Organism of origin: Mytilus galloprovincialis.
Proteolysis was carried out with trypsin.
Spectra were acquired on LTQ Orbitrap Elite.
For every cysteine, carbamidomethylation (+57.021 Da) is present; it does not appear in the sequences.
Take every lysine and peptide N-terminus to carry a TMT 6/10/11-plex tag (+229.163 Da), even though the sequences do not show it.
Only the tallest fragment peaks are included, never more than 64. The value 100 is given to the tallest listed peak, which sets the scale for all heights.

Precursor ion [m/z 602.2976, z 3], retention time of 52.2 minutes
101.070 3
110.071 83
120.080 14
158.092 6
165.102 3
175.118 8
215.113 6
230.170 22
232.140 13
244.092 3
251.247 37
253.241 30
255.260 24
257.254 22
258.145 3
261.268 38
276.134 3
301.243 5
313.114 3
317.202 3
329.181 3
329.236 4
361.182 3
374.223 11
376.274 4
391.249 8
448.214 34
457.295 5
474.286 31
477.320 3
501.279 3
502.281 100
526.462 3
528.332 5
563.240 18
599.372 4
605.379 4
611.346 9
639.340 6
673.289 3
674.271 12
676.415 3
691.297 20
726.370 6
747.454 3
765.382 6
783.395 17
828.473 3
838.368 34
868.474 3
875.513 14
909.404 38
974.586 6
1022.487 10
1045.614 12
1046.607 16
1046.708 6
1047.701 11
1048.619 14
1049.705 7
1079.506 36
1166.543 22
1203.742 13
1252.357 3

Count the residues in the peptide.
Residue count: 15.

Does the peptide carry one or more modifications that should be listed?
Nope.

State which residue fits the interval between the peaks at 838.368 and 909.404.
The observed gap, 71.036, agrees with the residue mass of alanine (A), 71.037.

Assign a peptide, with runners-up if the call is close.
SGQHSGLAFQDSEGR (very high)

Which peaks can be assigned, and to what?
101.070 is immonium Q | 110.071 is immonium H | 120.080 is immonium F | 158.092 is y1-17 | 175.118 is y1 | 215.113 is y2-17 | 230.170 is intact tag | 232.140 is y2 | 244.092 is int(QD) | 258.145 is int(SGL) | 276.134 is int(FQ) | 317.202 is b1 | 329.181 is int(SGLA) | 361.182 is y3 | 374.223 is b2 | 448.214 is y4 | 474.286 is a3 | 502.281 is b3 | 563.240 is y5 | 611.346 is a4 | 639.340 is b4 | 673.289 is y6-18 | 674.271 is y6-17 | 691.297 is y6 | 726.370 is b5 | 765.382 is b6-18 | 783.395 is b6 | 838.368 is y7 | 909.404 is y8 | 1022.487 is y9 | 1079.506 is y10 | 1166.543 is y11